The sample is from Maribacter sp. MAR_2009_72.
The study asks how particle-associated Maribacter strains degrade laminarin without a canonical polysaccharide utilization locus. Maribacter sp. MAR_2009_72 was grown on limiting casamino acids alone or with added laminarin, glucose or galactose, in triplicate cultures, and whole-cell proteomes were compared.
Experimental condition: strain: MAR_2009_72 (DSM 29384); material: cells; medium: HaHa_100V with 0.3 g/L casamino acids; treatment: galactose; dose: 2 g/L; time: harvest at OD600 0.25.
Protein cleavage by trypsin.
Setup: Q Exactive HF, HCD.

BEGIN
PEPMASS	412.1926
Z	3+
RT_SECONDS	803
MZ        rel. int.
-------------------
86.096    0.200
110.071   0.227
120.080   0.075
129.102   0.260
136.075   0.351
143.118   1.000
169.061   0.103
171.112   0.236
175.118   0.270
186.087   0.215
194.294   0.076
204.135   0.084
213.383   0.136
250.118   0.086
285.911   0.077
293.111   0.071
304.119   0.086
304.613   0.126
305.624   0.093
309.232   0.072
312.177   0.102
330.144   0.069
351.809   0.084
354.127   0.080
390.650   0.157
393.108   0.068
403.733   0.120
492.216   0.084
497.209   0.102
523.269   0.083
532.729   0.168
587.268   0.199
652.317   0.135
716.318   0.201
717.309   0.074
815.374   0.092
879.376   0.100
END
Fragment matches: a2 at 143.118 | immonium Y at 136.075 | y1 at 175.118 | b2 at 171.112 | immonium H at 110.071 | internal-AN at 186.087 | y5 at 716.318 | y4 at 587.268 | y8²⁺ at 532.729 | y5-CH4SO at 652.317 | y2 at 312.177 | y7²⁺ at 497.209 | y6 at 879.376 | y6-CH4SO at 815.374 | y4-CH4SO at 523.269 | internal-YE at 293.111
Possible sequences:
1) AVANYEQM(+15.99)HR [almost certain]
PTMs: oxidation on M8; Chemical formula: C51H79N17O17S; Monoisotopic mass: 1233.5561 Da; Mass error: -0.1 ppm; Matched intensity: 62%; Bond coverage: 7 of 9; Precursor neutral mass: 1233.556 Da